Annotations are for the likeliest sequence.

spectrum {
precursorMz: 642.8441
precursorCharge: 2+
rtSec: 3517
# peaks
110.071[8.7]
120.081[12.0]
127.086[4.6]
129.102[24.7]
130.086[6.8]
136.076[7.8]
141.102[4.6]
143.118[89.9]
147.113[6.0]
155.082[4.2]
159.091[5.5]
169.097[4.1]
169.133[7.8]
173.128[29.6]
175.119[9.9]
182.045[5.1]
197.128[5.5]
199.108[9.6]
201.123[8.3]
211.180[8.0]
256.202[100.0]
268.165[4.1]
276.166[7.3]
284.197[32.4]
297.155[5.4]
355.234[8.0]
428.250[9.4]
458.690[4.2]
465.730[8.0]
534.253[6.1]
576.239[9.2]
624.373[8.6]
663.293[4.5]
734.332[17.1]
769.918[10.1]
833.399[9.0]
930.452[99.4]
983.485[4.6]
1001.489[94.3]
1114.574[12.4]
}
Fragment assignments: 175.12 (y1 +R) | 276.17 (y2 +T) | 534.25 (y4 +EE) | 663.29 (y5 +E) | 734.33 (y6 +A) | 833.40 (y7 +V) | 930.45 (y8 +P) | 465.73 (y8++) | 1001.49 (y9 +A) | 1114.57 (y10 +I) | 284.20 (b2 +(cam)-LI) | 355.23 (b3 +A) | 983.49 (y9-H2O) | 143.12 (a1) | 256.20 (a2) | 141.10 (int AP-CO) | 169.10 (int AP) | 169.13 (int PV-CO) | 197.13 (int PV) | 268.17 (int APV)
Top hit: (cam)-LIAPVAEEETR
P(correct): 0.75
Observed mass: 1283.674 Da

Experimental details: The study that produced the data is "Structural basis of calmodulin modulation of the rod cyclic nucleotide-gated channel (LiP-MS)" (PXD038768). The specimen is from Bos taurus. Limited proteolysis coupled to mass spectrometry (LiP-MS) was used to map structural changes in the rod cyclic nucleotide-gated channel when it binds calmodulin, directly in native bovine rod outer segment membranes. Membrane suspensions were incubated with increasing amounts of calmodulin (0-3 ug) and briefly digested with proteinase K (LiP), or mock-treated with water as trypsin-only controls, in quadruplicates. Recorded for this sample: material: rod outer segment membranes. Protein digestion was performed with trypsin. Fragmentation: HCD; instrument: Orbitrap Exploris 480.